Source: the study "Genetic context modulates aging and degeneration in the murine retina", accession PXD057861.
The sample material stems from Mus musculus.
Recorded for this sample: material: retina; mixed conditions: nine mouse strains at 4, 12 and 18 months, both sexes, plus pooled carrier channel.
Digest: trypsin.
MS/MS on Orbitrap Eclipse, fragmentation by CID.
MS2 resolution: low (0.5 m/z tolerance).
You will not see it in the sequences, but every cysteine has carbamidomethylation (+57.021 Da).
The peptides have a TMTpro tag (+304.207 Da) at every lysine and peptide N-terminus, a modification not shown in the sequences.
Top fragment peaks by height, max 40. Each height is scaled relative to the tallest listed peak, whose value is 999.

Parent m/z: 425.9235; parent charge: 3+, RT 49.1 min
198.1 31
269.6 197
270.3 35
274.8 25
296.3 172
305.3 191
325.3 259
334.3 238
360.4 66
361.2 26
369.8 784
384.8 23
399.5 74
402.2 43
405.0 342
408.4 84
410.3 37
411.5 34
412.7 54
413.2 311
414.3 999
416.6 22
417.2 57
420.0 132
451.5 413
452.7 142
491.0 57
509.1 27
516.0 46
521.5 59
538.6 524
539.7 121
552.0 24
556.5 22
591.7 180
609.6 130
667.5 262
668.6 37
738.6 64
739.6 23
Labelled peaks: 538.6: a3, 451.5: y1, 413.2: b6++, 667.5: b4, 325.3: b4-H2O++, 334.3: b4++ or a1, 305.3: y3++, 420.0: parent-H2O+++, 609.6: y3, 668.6: b4 isotope
ID: GFGTTGK
Estimated confidence: tentative